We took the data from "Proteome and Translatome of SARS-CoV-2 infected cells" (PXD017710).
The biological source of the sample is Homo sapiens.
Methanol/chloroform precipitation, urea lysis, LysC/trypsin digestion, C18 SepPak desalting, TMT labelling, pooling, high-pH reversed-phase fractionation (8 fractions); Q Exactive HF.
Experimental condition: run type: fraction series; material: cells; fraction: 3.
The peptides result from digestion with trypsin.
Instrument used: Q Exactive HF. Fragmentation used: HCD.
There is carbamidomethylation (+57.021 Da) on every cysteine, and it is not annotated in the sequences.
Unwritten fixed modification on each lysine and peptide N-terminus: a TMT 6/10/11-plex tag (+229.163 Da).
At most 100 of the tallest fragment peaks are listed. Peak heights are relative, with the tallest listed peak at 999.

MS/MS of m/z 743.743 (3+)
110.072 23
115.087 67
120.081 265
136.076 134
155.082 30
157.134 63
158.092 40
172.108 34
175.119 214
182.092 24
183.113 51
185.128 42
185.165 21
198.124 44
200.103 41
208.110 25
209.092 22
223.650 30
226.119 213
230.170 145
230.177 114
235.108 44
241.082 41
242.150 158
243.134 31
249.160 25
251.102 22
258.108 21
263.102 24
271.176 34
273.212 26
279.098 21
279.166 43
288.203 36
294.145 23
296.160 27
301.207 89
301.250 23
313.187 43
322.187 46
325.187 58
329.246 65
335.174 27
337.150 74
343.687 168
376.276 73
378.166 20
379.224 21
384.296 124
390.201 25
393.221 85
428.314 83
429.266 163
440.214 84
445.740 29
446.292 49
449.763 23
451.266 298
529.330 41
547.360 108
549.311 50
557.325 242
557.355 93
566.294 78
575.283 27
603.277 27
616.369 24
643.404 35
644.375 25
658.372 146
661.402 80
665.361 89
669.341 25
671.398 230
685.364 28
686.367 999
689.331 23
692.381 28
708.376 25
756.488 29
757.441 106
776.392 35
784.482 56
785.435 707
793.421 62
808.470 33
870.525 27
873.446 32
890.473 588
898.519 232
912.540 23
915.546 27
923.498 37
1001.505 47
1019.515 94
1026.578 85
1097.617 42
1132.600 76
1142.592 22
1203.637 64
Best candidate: AQQEVLQALEPQVDYLR (confidence 99%)
Formula: C96[13C]4H162N25[15N]O31 | Theoretical neutral mass: 2228.2004 Da | Explained intensity: 68% | Bond coverage: 16 of 16 | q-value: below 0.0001 | Source protein: Microtubule-actin cross-linking factor 1, isoforms 1/2/3/4/5 (MACF1, Q9UPN3) | Position in protein: 5059-5075 | Measured neutral mass: 2228.207 Da | Residues whose order the peaks leave open: none
Annotation: 175.119 y1 +R, 288.203 y2 +L, 451.266 y3 +Y, 566.294 y4 +D, 665.361 y5 +V, 793.421 y6 +Q, 890.473 y7 +P, 445.740 y7^2, 1019.515 y8 +E, 1132.600 y9 +L, 1203.637 y10 +A, 301.207 b1 +A, 429.266 b2 +Q, 557.325 b3 +Q, 686.367 b4 +E, 785.435 b5 +V, 898.519 b6 +L, 1026.578 b7 +Q, 1097.617 b8 +A, 158.092 y1-NH3, 271.176 y2-NH3, 776.392 y6-NH3, 873.446 y7-NH3, 1001.505 y8-H2O, 669.341 b4-NH3, 273.212 a1, 529.330 a3, 658.372 a4, 757.441 a5, 870.525 a6, 157.134 int. AL-CO, 172.108 int. QA-CO, 185.128 int. AL, 198.124 int. PQ-CO, 200.103 int. QA, 226.119 int. PQ, 242.150 int. LQ, 243.134 int. LE, 251.102 int. DY-CO, 258.108 int. QE, 279.098 int. DY, 313.187 int. LQA, 325.187 int. PQV, 378.166 int. VDY, 440.214 int. PQVD, 603.277 int. PQVDY, 136.076 immonium Y, 230.170 intact tag